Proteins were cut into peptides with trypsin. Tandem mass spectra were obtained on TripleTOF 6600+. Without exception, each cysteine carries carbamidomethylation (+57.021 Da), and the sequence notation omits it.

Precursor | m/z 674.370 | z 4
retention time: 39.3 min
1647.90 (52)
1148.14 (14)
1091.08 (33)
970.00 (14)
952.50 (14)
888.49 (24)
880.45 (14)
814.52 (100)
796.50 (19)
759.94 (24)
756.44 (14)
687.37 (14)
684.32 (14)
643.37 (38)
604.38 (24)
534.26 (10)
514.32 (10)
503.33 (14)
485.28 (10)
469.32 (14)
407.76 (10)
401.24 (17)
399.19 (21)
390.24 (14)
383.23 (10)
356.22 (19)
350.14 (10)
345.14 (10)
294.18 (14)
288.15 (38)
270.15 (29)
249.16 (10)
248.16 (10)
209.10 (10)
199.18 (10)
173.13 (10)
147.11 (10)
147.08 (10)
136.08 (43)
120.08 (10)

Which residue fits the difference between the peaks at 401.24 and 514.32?
It works out to 113.08, which fits leucine or isoleucine (L/I) (residue mass 113.08).

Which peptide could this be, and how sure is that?
  SSLILELYQESDFNKLPITLAATK: confident, 99%

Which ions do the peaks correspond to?
y2	248.16
y4	390.24
y5	503.33
y8	814.52
y8++	407.76
y14++	759.94
y15	1647.90
y16++	888.49
y17++	970.00
y19++	1091.08
b3	288.15
b4	401.24
b5	514.32
b6	643.37
b7	756.44
y8-H2O	796.50
b3-H2O	270.15
b4-H2O	383.23
a2	147.08
int. QES	345.14
int. SDF	350.14
int. ILE	356.22
int. ELYQ	534.26
immonium F	120.08
immonium Y	136.08

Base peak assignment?
The ion at m/z 814.52 is y8, corresponding to the last 8 residues (PITLAATK), charge 1+.

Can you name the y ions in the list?
y2, y4, y5, y8, y14, y15, y16, y17 and y19.

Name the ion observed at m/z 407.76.
m/z 407.76, ion y8++, the last 8 residues (PITLAATK), charge 2+.

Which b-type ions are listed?
b3, b4, b5, b6 and b7.